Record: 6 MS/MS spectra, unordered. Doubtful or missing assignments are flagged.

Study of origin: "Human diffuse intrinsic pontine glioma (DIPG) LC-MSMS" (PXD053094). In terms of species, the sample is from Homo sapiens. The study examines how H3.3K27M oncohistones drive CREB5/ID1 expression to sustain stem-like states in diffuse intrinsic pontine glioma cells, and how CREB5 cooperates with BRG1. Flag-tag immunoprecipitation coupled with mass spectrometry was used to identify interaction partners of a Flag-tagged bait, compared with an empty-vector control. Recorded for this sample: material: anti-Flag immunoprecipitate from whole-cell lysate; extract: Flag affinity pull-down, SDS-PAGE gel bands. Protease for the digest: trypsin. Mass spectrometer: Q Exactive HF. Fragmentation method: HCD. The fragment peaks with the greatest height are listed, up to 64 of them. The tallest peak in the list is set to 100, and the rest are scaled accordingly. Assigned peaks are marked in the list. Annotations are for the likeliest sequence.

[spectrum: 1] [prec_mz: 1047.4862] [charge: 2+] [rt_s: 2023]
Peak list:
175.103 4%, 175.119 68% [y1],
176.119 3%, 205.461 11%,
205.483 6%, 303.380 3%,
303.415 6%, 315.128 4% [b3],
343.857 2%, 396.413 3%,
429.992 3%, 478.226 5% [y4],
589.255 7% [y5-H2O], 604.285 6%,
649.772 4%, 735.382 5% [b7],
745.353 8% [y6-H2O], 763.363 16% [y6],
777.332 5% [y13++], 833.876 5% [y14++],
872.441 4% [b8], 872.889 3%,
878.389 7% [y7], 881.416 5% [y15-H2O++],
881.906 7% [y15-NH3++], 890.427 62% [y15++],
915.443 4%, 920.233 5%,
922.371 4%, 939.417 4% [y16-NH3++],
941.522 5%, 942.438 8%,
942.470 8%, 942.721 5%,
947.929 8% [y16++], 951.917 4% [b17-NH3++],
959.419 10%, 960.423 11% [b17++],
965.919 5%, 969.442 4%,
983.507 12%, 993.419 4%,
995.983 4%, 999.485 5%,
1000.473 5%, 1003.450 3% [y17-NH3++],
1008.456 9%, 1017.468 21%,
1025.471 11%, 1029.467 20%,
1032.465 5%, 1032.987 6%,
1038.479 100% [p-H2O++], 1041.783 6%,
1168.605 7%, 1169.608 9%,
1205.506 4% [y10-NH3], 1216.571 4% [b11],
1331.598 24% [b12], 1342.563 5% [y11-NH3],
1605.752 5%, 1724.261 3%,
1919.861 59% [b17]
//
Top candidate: AQDIIGHHQSEDRETSDR
Probability: 99%
Other possibilities: n/a
Monoisotopic mass: 2092.9522 Da
Explained intensity: 64%
Bond coverage: 10 of 17
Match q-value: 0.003

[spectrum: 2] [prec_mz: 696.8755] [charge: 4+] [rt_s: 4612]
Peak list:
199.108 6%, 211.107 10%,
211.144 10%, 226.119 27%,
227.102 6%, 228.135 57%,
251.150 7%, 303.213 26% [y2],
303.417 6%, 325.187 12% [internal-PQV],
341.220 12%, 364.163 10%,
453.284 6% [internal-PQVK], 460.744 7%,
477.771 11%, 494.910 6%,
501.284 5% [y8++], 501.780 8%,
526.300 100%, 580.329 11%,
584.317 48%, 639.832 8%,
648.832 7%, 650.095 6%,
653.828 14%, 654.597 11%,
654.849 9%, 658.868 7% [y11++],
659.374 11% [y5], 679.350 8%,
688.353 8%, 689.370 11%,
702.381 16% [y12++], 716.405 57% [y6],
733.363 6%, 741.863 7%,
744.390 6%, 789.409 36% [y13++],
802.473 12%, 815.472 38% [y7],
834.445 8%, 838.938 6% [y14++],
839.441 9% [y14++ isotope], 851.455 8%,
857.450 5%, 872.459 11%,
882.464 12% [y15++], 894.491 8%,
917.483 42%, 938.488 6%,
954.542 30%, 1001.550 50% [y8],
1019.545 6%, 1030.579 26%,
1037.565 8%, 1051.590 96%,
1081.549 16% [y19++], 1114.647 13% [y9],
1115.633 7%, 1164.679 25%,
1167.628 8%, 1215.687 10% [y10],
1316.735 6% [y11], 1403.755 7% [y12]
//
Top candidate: GLPQVKPETASVC(+71.04)STTLWVGQLDKR
Probability: 99%
Other possibilities: n/a
Monoisotopic mass: 2783.4640 Da
Explained intensity: 31%
Bond coverage: 13 of 24
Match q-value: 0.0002

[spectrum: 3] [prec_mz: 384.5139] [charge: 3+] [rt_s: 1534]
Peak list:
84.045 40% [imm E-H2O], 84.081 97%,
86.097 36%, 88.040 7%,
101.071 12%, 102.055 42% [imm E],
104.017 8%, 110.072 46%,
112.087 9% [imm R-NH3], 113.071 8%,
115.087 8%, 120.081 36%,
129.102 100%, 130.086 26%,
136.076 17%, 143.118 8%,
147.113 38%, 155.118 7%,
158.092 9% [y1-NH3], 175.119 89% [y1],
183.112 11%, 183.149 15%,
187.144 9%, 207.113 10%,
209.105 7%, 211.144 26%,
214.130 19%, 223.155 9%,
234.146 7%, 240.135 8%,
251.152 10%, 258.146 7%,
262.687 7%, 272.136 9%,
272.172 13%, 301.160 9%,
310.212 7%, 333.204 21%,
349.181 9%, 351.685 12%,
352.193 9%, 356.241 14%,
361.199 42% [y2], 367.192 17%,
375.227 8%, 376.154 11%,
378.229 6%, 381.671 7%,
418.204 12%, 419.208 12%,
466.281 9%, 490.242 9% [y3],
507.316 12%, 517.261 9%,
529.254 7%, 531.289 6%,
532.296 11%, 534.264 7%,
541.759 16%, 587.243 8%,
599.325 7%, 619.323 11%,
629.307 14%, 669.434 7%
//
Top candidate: SSAVTSEEWR
Probability: 55%
Other possibilities: PLSSEM(+15.99)EWR isolated at M+1, 10%; something else, 35%
The evidence is split between these peptides.

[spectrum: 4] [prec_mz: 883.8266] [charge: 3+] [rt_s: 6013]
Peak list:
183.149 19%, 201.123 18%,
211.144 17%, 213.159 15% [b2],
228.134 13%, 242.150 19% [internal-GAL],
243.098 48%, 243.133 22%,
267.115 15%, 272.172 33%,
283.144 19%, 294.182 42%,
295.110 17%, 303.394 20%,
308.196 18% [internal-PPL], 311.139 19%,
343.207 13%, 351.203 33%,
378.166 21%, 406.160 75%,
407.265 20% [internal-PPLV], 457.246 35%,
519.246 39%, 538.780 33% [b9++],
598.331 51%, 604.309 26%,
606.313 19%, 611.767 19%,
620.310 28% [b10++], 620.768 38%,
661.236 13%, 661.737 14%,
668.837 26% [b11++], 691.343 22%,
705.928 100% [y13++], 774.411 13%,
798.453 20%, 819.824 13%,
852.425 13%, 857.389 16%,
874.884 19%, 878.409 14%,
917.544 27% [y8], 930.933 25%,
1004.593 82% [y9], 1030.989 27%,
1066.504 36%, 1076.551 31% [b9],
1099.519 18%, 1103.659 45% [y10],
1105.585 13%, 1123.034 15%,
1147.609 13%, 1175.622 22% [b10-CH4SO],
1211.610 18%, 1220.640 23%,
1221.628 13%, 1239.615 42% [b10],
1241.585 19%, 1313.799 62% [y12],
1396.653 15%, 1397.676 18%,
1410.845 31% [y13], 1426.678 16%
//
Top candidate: VLLHLTM(+15.99)HDYPPLVSGALQLLFR
Probability: 90%
Other possibilities: n/a
Monoisotopic mass: 2648.4513 Da
Explained intensity: 35%
Bond coverage: 7 of 22
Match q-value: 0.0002

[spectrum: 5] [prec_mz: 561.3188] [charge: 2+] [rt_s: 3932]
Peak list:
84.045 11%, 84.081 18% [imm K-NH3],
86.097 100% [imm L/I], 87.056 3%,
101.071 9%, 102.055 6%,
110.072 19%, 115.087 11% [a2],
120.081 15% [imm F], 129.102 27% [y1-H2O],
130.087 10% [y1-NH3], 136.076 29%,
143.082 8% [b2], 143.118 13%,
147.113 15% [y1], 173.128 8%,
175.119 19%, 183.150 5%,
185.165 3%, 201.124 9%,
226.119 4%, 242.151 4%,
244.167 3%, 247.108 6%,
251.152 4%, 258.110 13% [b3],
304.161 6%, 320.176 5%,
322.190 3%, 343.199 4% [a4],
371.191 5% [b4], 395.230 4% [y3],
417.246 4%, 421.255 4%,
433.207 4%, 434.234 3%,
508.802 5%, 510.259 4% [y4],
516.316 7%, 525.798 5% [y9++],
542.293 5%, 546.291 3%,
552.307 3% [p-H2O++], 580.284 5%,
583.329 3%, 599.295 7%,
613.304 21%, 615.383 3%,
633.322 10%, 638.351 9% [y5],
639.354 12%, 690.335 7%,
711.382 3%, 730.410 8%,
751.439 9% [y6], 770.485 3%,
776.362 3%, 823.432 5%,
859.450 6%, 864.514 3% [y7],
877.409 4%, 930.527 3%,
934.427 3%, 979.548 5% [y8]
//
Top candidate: AADLIKDFTK
Probability: 99%
Other possibilities: n/a
Monoisotopic mass: 1120.6128 Da
Explained intensity: 46%
Bond coverage: 8 of 9
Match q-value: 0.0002

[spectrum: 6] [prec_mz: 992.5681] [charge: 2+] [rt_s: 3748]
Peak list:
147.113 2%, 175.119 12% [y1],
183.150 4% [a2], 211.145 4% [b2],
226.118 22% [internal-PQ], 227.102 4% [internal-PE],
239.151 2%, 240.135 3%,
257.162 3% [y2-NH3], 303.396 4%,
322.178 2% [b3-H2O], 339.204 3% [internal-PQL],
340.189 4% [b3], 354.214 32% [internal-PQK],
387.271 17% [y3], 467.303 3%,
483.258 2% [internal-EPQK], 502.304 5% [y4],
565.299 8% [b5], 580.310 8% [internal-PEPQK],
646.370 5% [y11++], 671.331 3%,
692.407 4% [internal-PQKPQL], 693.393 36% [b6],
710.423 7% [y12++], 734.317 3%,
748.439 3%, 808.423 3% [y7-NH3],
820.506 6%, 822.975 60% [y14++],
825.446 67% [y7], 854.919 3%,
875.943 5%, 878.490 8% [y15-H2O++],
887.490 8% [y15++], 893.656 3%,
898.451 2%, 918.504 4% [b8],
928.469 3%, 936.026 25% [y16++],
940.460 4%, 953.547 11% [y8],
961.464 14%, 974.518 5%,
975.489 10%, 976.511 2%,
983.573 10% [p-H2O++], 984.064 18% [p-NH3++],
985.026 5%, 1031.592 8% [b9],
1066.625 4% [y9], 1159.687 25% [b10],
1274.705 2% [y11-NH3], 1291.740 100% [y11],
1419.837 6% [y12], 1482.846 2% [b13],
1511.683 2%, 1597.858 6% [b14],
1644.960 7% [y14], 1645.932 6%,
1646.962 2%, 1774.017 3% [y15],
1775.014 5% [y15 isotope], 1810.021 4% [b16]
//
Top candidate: IPEPQKPQLKPPEDIVR
Probability: 99%
Other possibilities: n/a
Monoisotopic mass: 1983.1153 Da
Explained intensity: 85%
Bond coverage: 11 of 16
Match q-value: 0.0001